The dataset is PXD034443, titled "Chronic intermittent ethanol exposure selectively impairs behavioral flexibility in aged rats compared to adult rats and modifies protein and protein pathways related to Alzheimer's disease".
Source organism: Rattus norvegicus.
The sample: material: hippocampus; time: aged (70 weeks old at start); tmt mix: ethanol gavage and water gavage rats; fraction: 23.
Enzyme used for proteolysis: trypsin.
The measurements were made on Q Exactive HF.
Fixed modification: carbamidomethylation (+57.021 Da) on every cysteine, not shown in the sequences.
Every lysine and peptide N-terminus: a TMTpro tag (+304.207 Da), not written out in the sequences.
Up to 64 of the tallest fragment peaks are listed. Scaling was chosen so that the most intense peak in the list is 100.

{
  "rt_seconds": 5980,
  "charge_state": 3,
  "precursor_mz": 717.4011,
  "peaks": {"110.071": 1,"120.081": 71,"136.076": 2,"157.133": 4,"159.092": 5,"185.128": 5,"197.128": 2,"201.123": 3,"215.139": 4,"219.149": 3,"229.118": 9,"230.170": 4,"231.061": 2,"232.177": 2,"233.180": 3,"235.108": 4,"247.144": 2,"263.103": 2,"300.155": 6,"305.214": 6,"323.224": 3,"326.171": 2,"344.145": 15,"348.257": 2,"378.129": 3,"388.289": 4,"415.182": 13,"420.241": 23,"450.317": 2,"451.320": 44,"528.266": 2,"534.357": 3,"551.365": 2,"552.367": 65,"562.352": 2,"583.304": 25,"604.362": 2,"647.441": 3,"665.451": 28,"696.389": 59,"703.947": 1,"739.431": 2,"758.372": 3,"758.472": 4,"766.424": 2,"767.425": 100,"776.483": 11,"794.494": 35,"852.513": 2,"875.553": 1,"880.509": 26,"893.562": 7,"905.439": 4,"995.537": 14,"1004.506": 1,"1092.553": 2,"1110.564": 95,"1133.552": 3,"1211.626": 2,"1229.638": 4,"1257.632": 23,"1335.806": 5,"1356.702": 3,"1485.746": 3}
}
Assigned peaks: 451.320 is y1; 552.367 is y2; 665.451 is y3; 794.494 is y4; 893.562 is y5; 420.241 is b1; 583.304 is b2; 696.389 is b3; 767.425 is b4; 880.509 is b5; 995.537 is b6; 1110.564 is b7; 1257.632 is b8; 1356.702 is b9; 1485.746 is b10; 534.357 is y2-H2O; 647.441 is y3-H2O; 776.483 is y4-H2O; 875.553 is y5-H2O; 1092.553 is b7-H2O; 739.431 is a4; 852.513 is a5; 1229.638 is a8; 157.133 is int IA-CO; 185.128 is int IA; 197.128 is int LT-H2O; 201.123 is int LD-CO; 215.139 is int LT; 219.149 is int FV-CO; 229.118 is int LD; 231.061 is int DD; 235.108 is int DF-CO; 247.144 is int FV; 263.103 is int DF; 300.155 is int ALD; 344.145 is int LDD; 378.129 is int DDF; 415.182 is int ALDD; 120.081 is immonium F; 136.076 is immonium Y; 305.214 is whole tag
Top candidate: N[Deamidated]YIALDDFVELTK
Confidence: 99%
Not ruled out: none
Mods: deamidation on N1 | Elemental formula: C87[13C]14H158N16[15N]4O30 | Calculated mass: 2149.1804 Da | Error: +0.5 ppm | Backbone bonds with an ion: 12 of 12 | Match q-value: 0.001 | Neutral mass: 2149.181 Da | Order not fixed by the main ion series: none